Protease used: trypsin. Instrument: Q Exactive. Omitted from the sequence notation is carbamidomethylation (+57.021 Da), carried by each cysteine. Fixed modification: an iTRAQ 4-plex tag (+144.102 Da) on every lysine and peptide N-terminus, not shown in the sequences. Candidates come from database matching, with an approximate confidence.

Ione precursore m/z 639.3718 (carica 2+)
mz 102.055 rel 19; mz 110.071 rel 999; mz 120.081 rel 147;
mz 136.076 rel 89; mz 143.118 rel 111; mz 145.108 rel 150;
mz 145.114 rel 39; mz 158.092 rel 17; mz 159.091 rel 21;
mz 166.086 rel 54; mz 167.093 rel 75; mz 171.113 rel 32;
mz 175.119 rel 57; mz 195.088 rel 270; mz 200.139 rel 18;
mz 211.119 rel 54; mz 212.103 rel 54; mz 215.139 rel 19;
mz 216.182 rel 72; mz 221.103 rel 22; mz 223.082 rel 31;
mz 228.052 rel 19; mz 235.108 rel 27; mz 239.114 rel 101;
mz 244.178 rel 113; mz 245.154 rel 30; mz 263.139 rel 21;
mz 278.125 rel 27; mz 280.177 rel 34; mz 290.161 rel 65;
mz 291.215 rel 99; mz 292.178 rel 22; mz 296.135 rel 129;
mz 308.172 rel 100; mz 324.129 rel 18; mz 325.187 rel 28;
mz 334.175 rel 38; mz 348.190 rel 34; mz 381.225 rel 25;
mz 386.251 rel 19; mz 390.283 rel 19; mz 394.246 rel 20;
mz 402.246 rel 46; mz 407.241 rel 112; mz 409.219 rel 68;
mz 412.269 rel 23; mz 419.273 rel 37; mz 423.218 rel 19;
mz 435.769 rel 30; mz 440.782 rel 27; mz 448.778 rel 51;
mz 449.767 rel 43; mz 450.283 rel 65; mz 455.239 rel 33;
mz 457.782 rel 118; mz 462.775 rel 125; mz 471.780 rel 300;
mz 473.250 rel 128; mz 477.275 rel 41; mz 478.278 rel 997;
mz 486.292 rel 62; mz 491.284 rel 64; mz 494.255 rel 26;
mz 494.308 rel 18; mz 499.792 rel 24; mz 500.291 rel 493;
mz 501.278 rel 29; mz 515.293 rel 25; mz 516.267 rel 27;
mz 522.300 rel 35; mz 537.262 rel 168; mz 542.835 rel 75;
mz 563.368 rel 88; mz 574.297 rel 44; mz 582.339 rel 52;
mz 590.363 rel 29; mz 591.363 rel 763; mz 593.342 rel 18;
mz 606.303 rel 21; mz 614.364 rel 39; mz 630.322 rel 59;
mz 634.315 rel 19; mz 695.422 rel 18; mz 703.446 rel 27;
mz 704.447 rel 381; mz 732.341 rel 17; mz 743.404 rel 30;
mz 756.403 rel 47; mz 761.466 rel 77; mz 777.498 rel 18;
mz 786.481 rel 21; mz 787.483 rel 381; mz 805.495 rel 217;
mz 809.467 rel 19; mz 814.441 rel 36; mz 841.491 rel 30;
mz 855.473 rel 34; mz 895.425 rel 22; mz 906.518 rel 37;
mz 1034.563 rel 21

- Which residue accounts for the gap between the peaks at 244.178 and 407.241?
  The interval measures 163.063 and matches tyrosine (Y), residue mass 163.063.

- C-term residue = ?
  F, that is, phenylalanine.

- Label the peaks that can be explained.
  y1 +F (166.086), y4 +HGI (473.250), y5 +T (574.297), y9 (1034.563), b1 +V (244.178), b2 +Y (407.241), b3 +A (478.278), b4 +I (591.363), b5 +L (704.447), b6 +T (805.495), b7++ +H (471.780), b8++ +G (500.291), y4-H2O (455.239), b6-H2O (787.483), b7-H2O++ (462.775), b8-H2O++ (491.284), a1 (216.182), a3 (450.283), a4 (563.368), a6 (777.498), internal-GI-CO (143.118), internal-HG-CO (167.093), internal-GI (171.113), internal-HG (195.088), internal-TH-CO (211.119), internal-LT (215.139), internal-TH-H2O (221.103), internal-YA (235.108), internal-TH (239.114), internal-THG-H2O (278.125), internal-THG (296.135), internal-HGI (308.172), internal-YAI (348.190), internal-LTHG (409.219), immonium H (110.071), immonium F (120.081), immonium Y (136.076), whole tag (145.108)

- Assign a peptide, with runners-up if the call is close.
  VYAILTHGIF
Assignment confidence: near certain
Could also be: none

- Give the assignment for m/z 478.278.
  That peak, m/z 478.278, is b3: the first 3 residues (VYA), charge 1+.

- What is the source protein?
  Ribose-phosphate pyrophosphokinase 1 (Prps1, Q9D7G0), residues 244 to 253; it is shared, with other genes numbering 3.

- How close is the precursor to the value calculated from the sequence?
  Theoretical m/z 639.3723; mass error -0.9 ppm.

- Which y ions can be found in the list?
  y1, y4, y5 and y9.